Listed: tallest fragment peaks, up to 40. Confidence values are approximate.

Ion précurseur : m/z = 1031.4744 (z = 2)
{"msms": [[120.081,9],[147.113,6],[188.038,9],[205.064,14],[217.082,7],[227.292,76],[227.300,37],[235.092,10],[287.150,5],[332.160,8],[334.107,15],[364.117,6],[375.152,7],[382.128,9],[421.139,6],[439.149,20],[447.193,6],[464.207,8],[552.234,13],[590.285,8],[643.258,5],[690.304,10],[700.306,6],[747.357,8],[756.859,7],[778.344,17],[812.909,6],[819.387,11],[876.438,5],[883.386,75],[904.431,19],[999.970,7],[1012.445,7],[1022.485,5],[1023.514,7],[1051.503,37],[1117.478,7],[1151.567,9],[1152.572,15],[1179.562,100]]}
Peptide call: FRC(cam)PETLFQPSFIGM(ox)ES
Chance of being right: 0.99
Chemical formula: C92H136N22O28S2
Error: +0.3 ppm
Intensity explained: 66%
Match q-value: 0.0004
Measured neutral mass: 2060.934 Da
Peptide ends: one end was not made by the enzyme
Order not fixed by the main ion series: F1-C3, P4-E5, T6-L7, P10-F12, E16-S17
Marked peaks: immonium F (120.08), int(GM(ox)) (205.06), y2-H2O (217.08), y2 (235.09), b2-NH3 (287.15), int(PSF) (332.16), int(GM(ox)E) (334.11), y3-H2O (364.12), y4-CH4SO (375.15), y3 (382.13), y4-H2O (421.14), y4 (439.15), int(IGM(ox)E) (447.19), b3 (464.21), y5 (552.23), b9^2 (590.29), b5 (690.30), y8-CH4SO (819.39), a7 (876.44), y8 (883.39), b7 (904.43), a8 (1023.51), b8 (1051.50), a9 (1151.57), b9 (1179.56)

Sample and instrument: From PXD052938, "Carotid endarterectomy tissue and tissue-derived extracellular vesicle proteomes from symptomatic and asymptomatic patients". The specimen is from Homo sapiens. Protease: trypsin. The peptide ions were fragmented by HCD; the mass spectrometer was Orbitrap Exploris 480.